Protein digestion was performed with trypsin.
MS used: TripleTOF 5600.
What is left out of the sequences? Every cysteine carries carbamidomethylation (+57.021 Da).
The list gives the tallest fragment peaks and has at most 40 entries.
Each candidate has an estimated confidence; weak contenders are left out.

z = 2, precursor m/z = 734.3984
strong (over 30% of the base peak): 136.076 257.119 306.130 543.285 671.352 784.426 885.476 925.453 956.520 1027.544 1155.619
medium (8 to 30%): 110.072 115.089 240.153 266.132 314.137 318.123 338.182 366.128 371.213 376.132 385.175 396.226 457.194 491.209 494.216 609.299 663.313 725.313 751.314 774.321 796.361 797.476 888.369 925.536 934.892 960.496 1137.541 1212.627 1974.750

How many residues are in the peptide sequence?
Number of residues: 15.

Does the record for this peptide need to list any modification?
No, nothing to report.

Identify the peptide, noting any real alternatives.
LAAGQAATIQPSSPR (0.99)

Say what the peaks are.
1027.54 is y10, 956.52 is y9, 885.48 is y8, 543.29 is y5, 1155.62 is y11, 671.35 is y6, 784.43 is y7, 1212.63 is y12

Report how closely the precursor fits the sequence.
Error in ppm: -1.3 (calculated m/z 734.3993).

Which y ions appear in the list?
y5, y6, y7, y8, y9, y10, y11 and y12.

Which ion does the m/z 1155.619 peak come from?
m/z 1155.619 corresponds to y11, i.e. the last 11 residues (QAATIQPSSPR), charge 1+.

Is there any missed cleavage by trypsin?
The peptide contains none.